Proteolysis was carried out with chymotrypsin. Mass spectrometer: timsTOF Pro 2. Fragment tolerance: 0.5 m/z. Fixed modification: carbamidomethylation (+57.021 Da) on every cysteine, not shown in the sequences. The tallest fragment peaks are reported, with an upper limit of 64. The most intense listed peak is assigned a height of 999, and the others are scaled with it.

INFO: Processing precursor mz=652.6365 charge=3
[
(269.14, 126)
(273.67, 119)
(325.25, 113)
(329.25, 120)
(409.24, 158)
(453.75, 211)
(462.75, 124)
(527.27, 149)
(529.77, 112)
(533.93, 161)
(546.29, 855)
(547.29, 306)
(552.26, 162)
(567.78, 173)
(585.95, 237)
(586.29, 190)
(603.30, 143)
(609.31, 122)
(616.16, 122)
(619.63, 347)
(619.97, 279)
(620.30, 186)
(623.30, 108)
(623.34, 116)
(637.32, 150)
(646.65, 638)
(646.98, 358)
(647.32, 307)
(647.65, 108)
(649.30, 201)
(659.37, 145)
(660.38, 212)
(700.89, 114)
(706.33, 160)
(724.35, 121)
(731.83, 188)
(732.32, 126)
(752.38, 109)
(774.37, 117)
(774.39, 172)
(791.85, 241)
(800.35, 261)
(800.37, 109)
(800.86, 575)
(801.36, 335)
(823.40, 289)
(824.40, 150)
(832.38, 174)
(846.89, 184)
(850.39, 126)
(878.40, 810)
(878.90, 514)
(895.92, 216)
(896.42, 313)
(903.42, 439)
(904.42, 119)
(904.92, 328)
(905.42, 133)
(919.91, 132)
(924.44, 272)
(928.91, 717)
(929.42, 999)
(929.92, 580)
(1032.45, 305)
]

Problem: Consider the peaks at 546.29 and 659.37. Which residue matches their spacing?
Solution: The difference is 113.08, which corresponds to leucine or isoleucine (L/I), residue mass 113.08.

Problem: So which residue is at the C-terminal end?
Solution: Phenylalanine, written F.

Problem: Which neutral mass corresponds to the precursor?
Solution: Take the m/z, subtract 1.00728, multiply what remains by 3, and you get 1954.888 Da.

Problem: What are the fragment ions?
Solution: {"y3 +DKF": 409.24, "y4 +H": 546.29, "y4++": 273.67, "y5 +I": 659.37, "y6 +D": 774.39, "y7 +E": 903.42, "y8 +E": 1032.45, "y12++": 731.83, "y13++ +H": 800.35, "y15++ +GV": 878.40, "y16++ +T": 929.42, "y16+++": 619.63, "b6": 623.34, "b7 +E": 752.38, "b8 +A": 823.40, "b9 +T": 924.44, "b9++": 462.75, "b10++ +E": 527.27, "b12++ +ED": 649.30, "b16++": 895.92, "b9-H2O++": 453.75, "a4": 329.25, "a7": 724.35, "parent-H2O+++": 646.65, "y4 13C": 547.29, "b8 13C": 824.40, "y7 13C": 904.42}

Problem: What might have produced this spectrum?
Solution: VTGVHEEATEEDIHDKF (confidence 99%)